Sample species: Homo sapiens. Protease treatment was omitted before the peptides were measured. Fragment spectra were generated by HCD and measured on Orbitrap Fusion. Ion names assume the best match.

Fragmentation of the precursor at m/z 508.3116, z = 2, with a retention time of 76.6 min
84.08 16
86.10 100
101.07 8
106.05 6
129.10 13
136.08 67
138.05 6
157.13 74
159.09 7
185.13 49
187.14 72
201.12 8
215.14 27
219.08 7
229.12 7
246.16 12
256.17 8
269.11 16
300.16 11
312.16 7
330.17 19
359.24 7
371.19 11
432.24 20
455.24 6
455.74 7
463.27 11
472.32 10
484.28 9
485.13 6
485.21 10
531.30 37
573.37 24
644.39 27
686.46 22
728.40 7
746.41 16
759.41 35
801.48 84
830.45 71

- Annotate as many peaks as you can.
  86.10: imm L/I, 187.14: a2, 215.14: b2, 246.16: y2, 312.16: b3-H2O, 330.17: b3, 359.24: y3, 472.32: y4, 573.37: y5, 686.46: y6, 801.48: y7

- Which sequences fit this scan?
  TLDLTLIRA
Probability: 0.99
Probably co-isolated: ALADIVWRA (2+, m/z 507.79): 185.13: b2, 256.17: b3, 371.19: b4, 432.24: y3, 484.28: b5, 531.30: y4, 644.39: y5, 759.41: y6, 830.45: y7